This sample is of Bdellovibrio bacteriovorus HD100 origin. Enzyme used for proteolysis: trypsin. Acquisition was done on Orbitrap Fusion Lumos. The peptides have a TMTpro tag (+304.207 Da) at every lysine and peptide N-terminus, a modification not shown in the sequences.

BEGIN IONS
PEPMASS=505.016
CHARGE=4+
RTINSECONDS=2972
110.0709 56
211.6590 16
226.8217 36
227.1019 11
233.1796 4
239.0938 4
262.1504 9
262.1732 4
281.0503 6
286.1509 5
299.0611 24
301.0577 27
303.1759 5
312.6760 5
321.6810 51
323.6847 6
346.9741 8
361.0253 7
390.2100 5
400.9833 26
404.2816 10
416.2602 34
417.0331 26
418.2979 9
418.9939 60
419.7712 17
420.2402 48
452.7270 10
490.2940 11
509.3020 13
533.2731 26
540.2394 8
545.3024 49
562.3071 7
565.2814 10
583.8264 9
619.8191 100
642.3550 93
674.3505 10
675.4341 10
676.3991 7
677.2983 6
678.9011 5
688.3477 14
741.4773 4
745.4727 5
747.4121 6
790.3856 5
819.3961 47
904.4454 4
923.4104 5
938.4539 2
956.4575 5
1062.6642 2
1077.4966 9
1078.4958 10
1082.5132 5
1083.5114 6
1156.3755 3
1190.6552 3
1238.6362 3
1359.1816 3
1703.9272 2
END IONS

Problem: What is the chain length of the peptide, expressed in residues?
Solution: It has 14 residues.

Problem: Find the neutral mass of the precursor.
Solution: 2016.035 Da, which is the difference m/z − 1.00728 multiplied by 4.

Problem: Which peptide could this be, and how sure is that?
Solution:
  DTRLEFGDHPEIQR (near certain)

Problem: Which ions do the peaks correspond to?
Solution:
b8++ 619.8191
y5+ 642.3550
imm. H 110.0709
y5++ 321.6810
y4+ 545.3024
b1+ 420.2402
y3+ 416.2602
y13+++ 533.2731
b9++ 688.3477
int. PE 227.1019
b7++ 562.3071
y5-H2O++ 312.6760
y2+ 303.1759
y6++ 390.2100
y2-NH3+ 286.1509
b8+ 1238.6362
Likely also present: GFHEEPQVLHYDSR/4 at m/z 505.26, with y2+ 262.1504, b2+ 509.3020, y4+ 540.2394, y5+ 677.2983, y6+ 790.3856, b5+ 904.4454